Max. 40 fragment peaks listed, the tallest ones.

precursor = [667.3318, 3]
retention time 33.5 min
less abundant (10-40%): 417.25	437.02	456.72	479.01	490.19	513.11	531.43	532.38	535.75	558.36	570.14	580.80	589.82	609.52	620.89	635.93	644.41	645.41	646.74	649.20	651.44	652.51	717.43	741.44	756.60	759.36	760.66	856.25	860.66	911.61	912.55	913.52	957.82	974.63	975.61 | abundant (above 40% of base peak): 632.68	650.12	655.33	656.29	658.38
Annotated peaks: 975.61 b9 | 417.25 b3-H2O | 570.14 b10^2 or y11^2
Suggested sequence: YRDHFAAGGYSSLGMVLR [probable, 90%]
Modifications: none
Formula: C89H134N26O25S
Matched intensity: 5%
Bond coverage: 1 of 17
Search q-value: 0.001
Order not fixed by the main ion series: Y1-G9, Y10-R18

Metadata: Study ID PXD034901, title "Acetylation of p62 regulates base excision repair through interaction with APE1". The sample comes from Homo sapiens. The study examines how acetylation of the autophagy adaptor p62 supports base excision repair through interaction with APE1. Proteins interacting with Flag-tagged acetylation-mimic p62 (K264Q) were purified from human cells and identified by LC-MS/MS. Recorded for this sample: material: cells; genotype: Flag-p62 K264Q (acetylation-mimic) expression; treatment: pull-down bait Flag-p62-K264Q; extract: Flag-M2 affinity purification. Digestion of the proteins employed trypsin. Note that the data were acquired on LTQ Orbitrap Elite with CID fragmentation. Low-resolution MS/MS; allow 0.5 m/z on fragment masses.